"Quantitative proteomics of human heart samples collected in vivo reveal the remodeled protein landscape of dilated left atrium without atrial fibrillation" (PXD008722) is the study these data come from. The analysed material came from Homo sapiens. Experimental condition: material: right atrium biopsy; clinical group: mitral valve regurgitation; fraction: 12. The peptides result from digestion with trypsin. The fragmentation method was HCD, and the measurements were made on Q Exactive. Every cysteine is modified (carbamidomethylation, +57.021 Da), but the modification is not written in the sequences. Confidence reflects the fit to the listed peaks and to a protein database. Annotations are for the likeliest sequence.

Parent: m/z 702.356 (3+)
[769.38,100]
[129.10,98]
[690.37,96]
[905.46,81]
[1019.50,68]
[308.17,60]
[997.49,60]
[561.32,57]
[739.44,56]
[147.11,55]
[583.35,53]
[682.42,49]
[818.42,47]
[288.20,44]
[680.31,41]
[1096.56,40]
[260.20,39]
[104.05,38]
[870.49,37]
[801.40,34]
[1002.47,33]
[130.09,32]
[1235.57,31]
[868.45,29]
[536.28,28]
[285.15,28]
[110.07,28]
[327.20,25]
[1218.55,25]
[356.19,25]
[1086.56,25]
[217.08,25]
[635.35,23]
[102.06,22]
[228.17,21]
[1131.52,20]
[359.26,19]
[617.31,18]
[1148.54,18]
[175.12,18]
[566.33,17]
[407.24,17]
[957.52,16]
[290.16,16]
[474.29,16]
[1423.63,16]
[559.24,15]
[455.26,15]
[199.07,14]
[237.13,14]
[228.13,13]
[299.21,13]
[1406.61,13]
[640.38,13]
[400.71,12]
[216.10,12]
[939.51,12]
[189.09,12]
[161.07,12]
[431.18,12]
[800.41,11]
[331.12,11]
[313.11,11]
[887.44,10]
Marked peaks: imm E (102.06), imm M (104.05), y1-H2O (129.10), y1-NH3 (130.09), y1 (147.11), int. SE-CO (189.09), int. SE-H2O (199.07), int. SQ (216.10), int. SE (217.08), int. AVG (228.13), b2 (228.17), y2 (260.20), int. AVN (285.15), b3 (299.21), int. SEN-H2O (313.11), int. SEN (331.12), int. AVNA (356.19), y3 (359.26), y7-H2O²⁺ (400.71), int. ESDV (431.18), y4 (474.29), y5 (561.32), b6-NH3 (566.33), b6 (583.35), b7 (682.42), y6 (690.37), b8 (739.44), y7-H2O (800.41), y7-NH3 (801.40), y7 (818.42), b9 (870.49), y8-H2O (887.44), y8 (905.46), b10-H2O (939.51), b10 (957.52), y9-NH3 (1002.47), y9 (1019.50), b11 (1086.56), y10-NH3 (1131.52), y10 (1148.54), y11-NH3 (1218.55), y11 (1235.57), y13-NH3 (1406.61), y13 (1423.63)
Suggested sequence: VKAVNAVGMSENSQESDVIK
Reliability: 99%
Next best: none found
Modified residues: none
Formula: C87H149N25O33S
Calculated mass: 2104.0470 Da
Bond coverage: 16 of 19
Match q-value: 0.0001
Protein: Myomesin-2 (MYOM2, P54296)
Precursor neutral mass: 2104.046 Da
Another precursor seems to contribute: GIHVEVPPAEAER (2+, m/z 702.37): y1 (175.12), b3 (308.17), b4 (407.24), b5 (536.28), b6 (635.35), y7 (769.38), y8 (868.45), y9 (997.49), y10 (1096.56)